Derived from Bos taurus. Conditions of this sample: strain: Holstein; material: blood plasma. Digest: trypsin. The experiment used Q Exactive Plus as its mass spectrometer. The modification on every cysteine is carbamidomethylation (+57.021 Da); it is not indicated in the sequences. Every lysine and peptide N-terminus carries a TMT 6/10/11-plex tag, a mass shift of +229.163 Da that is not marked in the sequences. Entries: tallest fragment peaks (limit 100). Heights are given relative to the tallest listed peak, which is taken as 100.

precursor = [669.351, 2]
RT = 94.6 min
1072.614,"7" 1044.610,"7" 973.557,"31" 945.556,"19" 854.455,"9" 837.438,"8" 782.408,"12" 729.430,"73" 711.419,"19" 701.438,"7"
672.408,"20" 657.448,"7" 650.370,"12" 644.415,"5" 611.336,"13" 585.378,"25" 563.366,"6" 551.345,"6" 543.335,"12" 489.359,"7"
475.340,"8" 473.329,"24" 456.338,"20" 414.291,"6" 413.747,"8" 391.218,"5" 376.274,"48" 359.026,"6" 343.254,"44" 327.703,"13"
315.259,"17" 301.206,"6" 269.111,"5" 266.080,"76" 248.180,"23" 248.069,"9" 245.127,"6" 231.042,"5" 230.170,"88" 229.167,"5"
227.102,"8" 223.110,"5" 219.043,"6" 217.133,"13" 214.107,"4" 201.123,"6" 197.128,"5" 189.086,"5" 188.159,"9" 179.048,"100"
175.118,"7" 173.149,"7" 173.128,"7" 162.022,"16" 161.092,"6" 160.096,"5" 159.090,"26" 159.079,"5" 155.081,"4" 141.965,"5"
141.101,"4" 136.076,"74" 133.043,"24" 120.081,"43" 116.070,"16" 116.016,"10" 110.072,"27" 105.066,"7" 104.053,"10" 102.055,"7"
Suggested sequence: ILESGPFVSC
Conf.: secure
Modifications: only the fixed ones
Calculated mass: 1336.6900 Da
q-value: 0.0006
Termini: one end was not made by the enzyme
Order not shown by the fragments: P6-F7
Fragment ions: y(1) (179.048) | y(2) (266.080) | b(1) (343.254) | b(2) (456.338) | b(3) (585.378) | b(4) (672.408) | b(5) (729.430) | b(7) (973.557) | b(8) (1072.614) | y(2)-H2O (248.069) | b(5)-H2O (711.419) | a(1) (315.259) | a(4) (644.415) | a(5) (701.438) | a(7) (945.556) | GP internal (155.081) | PF-CO internal (217.133) | PF internal (245.127) | E immonium (102.055) | F immonium (120.081) | C(cam) immonium (133.043) | whole tag (230.170)